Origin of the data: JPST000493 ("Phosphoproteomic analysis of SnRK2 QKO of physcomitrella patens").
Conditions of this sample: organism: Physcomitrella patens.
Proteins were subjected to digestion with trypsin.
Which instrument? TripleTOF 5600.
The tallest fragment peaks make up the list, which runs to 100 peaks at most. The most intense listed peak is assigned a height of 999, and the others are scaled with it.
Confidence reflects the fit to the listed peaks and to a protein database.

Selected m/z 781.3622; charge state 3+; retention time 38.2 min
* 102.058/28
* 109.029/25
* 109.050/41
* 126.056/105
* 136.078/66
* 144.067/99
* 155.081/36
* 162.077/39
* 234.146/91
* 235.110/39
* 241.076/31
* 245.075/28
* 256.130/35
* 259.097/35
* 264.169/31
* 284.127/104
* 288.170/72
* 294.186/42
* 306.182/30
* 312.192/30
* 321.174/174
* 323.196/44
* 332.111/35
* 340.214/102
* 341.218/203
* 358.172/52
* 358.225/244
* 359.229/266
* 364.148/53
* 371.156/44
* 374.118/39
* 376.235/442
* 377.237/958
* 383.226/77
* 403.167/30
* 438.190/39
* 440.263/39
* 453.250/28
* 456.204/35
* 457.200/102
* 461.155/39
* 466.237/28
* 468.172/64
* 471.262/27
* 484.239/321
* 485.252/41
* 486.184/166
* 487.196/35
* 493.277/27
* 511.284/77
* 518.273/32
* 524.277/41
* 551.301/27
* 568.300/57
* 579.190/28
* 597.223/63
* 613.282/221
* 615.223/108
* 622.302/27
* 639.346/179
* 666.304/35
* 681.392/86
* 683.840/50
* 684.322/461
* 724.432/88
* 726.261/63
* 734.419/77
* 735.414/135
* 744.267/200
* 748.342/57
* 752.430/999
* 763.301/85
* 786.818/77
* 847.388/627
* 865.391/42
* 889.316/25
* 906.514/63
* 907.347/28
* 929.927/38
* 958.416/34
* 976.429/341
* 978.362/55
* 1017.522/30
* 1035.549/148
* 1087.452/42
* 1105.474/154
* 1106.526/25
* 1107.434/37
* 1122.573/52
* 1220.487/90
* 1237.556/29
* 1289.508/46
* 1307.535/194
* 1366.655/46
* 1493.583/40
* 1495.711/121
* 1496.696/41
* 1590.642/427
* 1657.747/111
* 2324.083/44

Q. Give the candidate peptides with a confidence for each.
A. APITQQLPGESDEEYAEYSSK
Confidence: almost certain, 99%

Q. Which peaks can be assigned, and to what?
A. 752.430 is b7, 847.388 is y7, 684.322 is y6, 1590.642 is y14, 976.429 is y8, 484.239 is y4, 613.282 is y5, 1307.535 is y11, 639.346 is b6, 321.174 is y3, 486.184 is int PGESD, 1105.474 is y9, 1035.549 is b10, 735.414 is b7-17, 1495.711 is b14, 615.223 is int PGESDE, 234.146 is y2, 1220.487 is y10, 724.432 is a7, 681.392 is int PITQQL, 511.284 is b5, 383.226 is b4, 734.419 is b7-18, 786.818 is y14-18^2+, 136.078 is immonium Y, 906.514 is b9, 364.148 is int EYA, 358.172 is int TQQ, 1122.573 is b11, 1289.508 is y11-18, 1366.655 is b13, 371.156 is int PGES, 1087.452 is y9-18, 1493.583 is y13, 235.110 is int YA, 374.118 is int DEE, 155.081 is int PG, 666.304 is y6-18, 332.111 is int ESD, 958.416 is y8-18, 264.169 is b3-18, 312.192 is int PIT, 1017.522 is b10-18, 466.237 is y4-18, 245.075 is int DE, 493.277 is b5-18

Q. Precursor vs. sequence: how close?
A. The calculated m/z comes out at 781.3605, for an error of +2.1 ppm.